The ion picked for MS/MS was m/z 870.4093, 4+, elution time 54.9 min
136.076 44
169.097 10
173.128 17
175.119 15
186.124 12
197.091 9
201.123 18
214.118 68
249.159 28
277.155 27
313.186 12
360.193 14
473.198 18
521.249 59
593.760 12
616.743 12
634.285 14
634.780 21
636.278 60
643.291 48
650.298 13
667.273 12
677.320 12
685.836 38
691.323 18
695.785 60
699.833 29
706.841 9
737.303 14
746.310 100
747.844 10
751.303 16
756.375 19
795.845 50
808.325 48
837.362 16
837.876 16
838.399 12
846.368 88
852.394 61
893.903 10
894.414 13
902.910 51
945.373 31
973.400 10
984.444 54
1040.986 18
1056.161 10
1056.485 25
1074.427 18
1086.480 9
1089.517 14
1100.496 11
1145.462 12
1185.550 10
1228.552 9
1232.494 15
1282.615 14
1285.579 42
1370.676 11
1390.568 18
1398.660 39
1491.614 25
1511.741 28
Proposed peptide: VNVNTGDREDQGILYLTVTGTSAEHGDDGMTGR
Probability correct: 0.99
Alternatives: none in contention
PTMs: none | Chemical formula: C142H228N44O56S | Matched intensity: 78% | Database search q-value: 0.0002 | Observed mass: 3477.608 Da
Marked peaks:
746.310,y15++
846.368,y17++
214.118,b2
695.785,y14++
636.278,y6
521.249,y5
984.444,y19++
902.910,y18++
795.845,y16++
808.325,y8
643.291,b12++
136.076,immonium Y
1285.579,b12
1398.660,b13
699.833,b13++
1511.741,b14
249.159,internal-LY-CO
277.155,internal-LY
1491.614,y15
634.780,b12-NH3++
756.375,b14++
473.198,y9++
691.323,b13-NH3++
1390.568,y14
1040.986,y20++
201.123,internal-TV
1074.427,y10
173.128,internal-TV-CO
751.303,y7
837.362,y17-H2O++
1232.494,y12
175.119,y1
737.303,y15-H2O++
634.285,b12-H2O++
313.186,b3
186.124,a2
667.273,y13++
1145.462,y11
1100.496,b10
893.903,y18-H2O++
1228.552,b11
197.091,b2-NH3

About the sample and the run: Conditions of this sample: organism: Metallosphaera javensis and Candidatus Micrarchaeota ARM-1; material: whole cells; treatment: co-culture with symbiont ARM-1. The protease used was trypsin. Spectra were acquired by HCD fragmentation; the instrument was Orbitrap Exploris 480.